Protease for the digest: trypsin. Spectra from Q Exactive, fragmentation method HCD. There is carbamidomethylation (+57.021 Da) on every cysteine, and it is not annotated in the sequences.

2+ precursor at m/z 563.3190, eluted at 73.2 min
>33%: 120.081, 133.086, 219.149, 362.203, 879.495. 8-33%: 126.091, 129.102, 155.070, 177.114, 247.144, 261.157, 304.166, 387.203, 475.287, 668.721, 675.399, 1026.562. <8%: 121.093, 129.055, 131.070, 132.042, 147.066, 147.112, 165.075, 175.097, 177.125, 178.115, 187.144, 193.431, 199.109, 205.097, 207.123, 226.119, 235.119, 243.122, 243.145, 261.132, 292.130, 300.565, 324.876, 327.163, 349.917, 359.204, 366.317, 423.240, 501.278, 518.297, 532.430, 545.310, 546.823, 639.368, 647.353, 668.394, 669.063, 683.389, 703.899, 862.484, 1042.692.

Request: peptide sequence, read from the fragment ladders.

The precursor, m/z 563.3190 with charge state 2+, has neutral mass 1124.623 Da.

The y-ion series, read from the C-terminus, with a start of 19.018 (water plus a proton):
y1 147.112: +128.094 = K
y2 261.157: +114.045 = N
y3 362.203: +101.046 = T
y4 475.287: +113.084 = L/I
y6 675.399: +200.112 = possibly L/I + S, or T + V (order not shown)
y8 879.495: +204.096 = possibly F + G (order not shown)
y9 1026.562: +147.067 = F
Interval from the last y ion to the full peptide (MH+): 99.07 = V

With a proton (1.007) as the starting point, the b ladder from the N-terminus reads:
b2 247.144: +246.137 = possibly F + V (order not shown)
b3 304.166: +57.022 = G

The complement of y 675.399 lies 147.07 from b 304.166: F

Together the steps give VFGF<gap 200.112>LTNK, with each open stretch written as its mass. Mass does not tell L from I, so L stands for either.

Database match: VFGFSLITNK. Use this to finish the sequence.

200.112: SL, 200.116 by calculation
The whole peptide comes to 1124.623 Da, against 1124.623 measured.

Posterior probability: 99%
Assignments: 120.08 [imm. F], 129.10 [y1-H2O], 147.11 [y1], 205.10 [internal FG], 219.15 [a2], 243.15 [y2-H2O], 247.14 [b2], 261.16 [y2], 292.13 [internal GFS], 304.17 [b3], 362.20 [y3], 475.29 [y4], 675.40 [y6], 879.50 [y8], 1026.56 [y9]